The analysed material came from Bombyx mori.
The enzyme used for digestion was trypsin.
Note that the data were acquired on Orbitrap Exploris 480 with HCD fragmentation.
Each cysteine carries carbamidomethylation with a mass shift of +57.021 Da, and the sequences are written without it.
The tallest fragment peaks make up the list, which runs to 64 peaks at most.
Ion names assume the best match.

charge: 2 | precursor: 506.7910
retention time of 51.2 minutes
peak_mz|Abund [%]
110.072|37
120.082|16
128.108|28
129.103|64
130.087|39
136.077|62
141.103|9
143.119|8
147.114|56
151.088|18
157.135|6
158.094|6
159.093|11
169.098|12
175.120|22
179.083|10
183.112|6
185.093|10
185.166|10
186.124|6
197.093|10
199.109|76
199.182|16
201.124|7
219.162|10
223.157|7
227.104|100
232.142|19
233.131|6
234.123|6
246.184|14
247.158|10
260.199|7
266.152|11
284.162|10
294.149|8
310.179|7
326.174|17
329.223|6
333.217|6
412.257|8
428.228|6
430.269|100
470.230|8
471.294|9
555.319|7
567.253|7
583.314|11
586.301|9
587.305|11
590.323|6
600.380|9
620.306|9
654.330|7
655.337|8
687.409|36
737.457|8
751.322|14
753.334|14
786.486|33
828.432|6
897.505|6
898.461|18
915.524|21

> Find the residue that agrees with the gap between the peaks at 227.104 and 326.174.
Subtraction gives 99.070, which matches the residue mass of valine (V) (99.068).

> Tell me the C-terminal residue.
K = lysine.

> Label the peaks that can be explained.
y1 147.114; y2 246.184; y3 333.217; y4 430.269; y6 600.380; y7 687.409; y8 786.486; y9 915.524; b2 227.104; b3 326.174; b5 470.230; b6 583.314; y1-H2O 129.103; y1-NH3 130.087; y4-H2O 412.257; y9-H2O 897.505; a2 199.109; a6 555.319; internal PS 185.093; internal PSV-H2O 266.152; internal PSV 284.162

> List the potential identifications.
PEVSGIPSVK
How sure: 0.99
Close rivals: n/a

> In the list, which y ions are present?
y1, y2, y3, y4, y6, y7, y8 and y9.